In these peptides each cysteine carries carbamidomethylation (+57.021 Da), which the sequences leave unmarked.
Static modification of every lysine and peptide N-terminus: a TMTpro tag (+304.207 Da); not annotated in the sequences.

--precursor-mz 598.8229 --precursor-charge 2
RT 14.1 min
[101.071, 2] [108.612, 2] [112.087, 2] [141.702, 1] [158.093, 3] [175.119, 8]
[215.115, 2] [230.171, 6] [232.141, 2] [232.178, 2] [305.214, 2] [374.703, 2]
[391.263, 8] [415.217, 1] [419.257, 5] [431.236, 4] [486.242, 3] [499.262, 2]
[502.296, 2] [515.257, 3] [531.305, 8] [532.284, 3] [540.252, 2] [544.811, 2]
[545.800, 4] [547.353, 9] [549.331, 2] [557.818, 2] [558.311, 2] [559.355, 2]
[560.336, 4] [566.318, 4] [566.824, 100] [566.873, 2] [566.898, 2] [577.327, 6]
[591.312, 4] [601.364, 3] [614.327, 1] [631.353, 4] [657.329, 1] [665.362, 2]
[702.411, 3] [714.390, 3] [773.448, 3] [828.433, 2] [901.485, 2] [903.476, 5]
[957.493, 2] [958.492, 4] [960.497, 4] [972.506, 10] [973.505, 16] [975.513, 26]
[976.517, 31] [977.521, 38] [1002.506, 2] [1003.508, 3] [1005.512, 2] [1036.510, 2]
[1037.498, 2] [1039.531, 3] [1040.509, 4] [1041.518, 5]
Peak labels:
175.119	y1 +R
232.141	y2 +G
431.236	y4 +AQ
532.284	y5 +T
631.353	y6 +V
419.257	b1 +N
665.362	b3 +M[+15.9949]V
158.093	y1-NH3
215.115	y2-NH3
515.257	y5-NH3
614.327	y6-NH3
714.390	y7-CH4SO
502.296	b2-CH4SO
601.364	b3-CH4SO
702.411	b4-CH4SO
773.448	b5-CH4SO
391.263	a1
566.824	p-CH4SO++
101.071	immonium Q
112.087	immonium R-NH3
305.214	cleaved tag
Suggested sequence: NM[+15.9949]VTAQGR [good, 90%]
Formula: C42[13C]7H86N14[15N]2O16S; Theoretical neutral mass: 1195.6304 Da; Mass error: +0.7 ppm

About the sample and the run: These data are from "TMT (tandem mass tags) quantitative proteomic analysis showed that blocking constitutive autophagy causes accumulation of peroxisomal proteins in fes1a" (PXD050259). Material from Arabidopsis thaliana was analysed. Digestion enzyme: trypsin. Tandem mass spectra were obtained on Q Exactive HF by means of HCD fragmentation.